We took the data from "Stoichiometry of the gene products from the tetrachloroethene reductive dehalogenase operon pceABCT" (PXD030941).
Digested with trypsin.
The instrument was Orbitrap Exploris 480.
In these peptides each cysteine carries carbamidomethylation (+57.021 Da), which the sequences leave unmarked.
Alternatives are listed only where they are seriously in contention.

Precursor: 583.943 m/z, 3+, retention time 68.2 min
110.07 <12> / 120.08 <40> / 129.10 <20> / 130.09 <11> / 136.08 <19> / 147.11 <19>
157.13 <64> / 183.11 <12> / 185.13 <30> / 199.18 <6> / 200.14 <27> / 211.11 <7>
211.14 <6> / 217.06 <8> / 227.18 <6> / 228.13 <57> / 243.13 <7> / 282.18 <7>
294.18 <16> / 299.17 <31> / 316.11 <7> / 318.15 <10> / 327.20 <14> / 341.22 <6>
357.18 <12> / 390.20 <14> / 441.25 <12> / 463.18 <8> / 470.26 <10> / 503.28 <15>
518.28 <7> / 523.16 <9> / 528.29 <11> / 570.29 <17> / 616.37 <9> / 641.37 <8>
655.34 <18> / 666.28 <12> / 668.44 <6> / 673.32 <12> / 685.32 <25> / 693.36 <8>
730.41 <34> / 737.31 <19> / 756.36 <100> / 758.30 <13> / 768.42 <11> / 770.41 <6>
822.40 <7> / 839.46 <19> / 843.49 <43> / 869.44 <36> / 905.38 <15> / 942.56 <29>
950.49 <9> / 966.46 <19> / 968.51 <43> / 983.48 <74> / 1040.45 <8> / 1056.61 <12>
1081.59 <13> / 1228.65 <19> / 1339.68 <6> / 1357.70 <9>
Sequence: MNM(ox)EFIEALHELEK
ID confidence: 0.80
Alternatives: M(ox)NMEFIEALHELEK (0.20)
Marked peaks, taking the likeliest candidate: 110.07 imm. H; 120.08 imm. F; 129.10 y1-H2O; 130.09 y1-NH3; 147.11 y1; 518.28 y4; 655.34 y5; 768.42 y6; 839.46 y7; 950.49 y8-H2O; 968.51 y8; 1081.59 y9; 1228.65 y10; 1339.68 y11-H2O; 1357.70 y11